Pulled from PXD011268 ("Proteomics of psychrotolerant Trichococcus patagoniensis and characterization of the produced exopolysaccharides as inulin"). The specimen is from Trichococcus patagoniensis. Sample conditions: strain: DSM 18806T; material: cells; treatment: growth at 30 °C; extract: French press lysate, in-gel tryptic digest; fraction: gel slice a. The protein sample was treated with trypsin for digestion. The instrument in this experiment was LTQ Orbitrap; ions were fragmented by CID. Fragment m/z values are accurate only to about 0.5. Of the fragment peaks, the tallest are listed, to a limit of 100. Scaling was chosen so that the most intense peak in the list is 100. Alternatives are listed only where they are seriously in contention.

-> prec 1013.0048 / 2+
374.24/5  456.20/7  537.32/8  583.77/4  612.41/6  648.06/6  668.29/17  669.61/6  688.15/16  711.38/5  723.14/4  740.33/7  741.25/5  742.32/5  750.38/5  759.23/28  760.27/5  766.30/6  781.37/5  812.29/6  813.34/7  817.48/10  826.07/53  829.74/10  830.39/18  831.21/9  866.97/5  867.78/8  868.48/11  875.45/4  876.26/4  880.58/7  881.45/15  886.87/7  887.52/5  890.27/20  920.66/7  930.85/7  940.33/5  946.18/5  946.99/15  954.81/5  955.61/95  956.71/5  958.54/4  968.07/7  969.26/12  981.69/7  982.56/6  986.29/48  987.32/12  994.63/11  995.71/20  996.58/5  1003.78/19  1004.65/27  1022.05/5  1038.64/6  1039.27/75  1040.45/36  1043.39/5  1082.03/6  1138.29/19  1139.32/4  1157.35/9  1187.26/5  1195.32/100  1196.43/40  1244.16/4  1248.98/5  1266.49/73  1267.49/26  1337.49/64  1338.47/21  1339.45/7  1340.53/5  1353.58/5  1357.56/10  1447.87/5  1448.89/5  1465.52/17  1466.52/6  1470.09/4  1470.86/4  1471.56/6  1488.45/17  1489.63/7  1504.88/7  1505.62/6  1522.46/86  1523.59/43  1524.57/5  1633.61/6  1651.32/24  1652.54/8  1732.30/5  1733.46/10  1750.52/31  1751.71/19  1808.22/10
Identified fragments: 1195.32 [y12]; 955.61 [y19^2]; 1522.46 [y16]; 1039.27 [y10]; 1266.49 [y13]; 1337.49 [y14]; 826.07 [y17^2 or b16^2]; 986.29 [b10]; 1523.59 [y16 iso1]; 1196.43 [y12 iso1]; 1040.45 [y10 iso1]; 1750.52 [b17]; 759.23 [b7]; 1004.65 [prec-NH3^2]; 1267.49 [y13 iso1]; 1651.32 [b16]; 1338.47 [y14 iso1]; 890.27 [y18^2]; 1003.78 [prec-H2O^2]; 1138.29 [y11]; 1751.71 [b17 iso1]; 830.39 [b8]; 1465.52 [y15]; 1488.45 [b15]; 668.29 [y6]; 688.15 [b6]; 969.26 [b10-NH3]; 987.32 [b10 iso1]; 868.48 [y8]; 1357.56 [b14]; 1733.46 [b17-NH3]; 831.21 [b8 iso1]; 1157.35 [b12]; 537.32 [y5]; 1489.63 [b15 iso1]; 1466.52 [y15 iso1]; 812.29 [b8-H2O]; 1505.62 [y16-NH3]; 1471.56 [b15-NH3]; 781.37 [y7]; 760.27 [b7 iso1]; 1043.39 [b11]; 1244.16 [b13]
Best hit: DMQKGQAAGVGNSIMYVGAK (confidence 99%)
Molecular formula: C85H141N25O28S2
Monoisotopic mass: 2023.9819 Da
Share of listed intensity explained: 76%
Bond coverage: 16 of 19
Taxon: Trichococcus patagoniensis
Order taken from the database: Q3-K4, G18-K20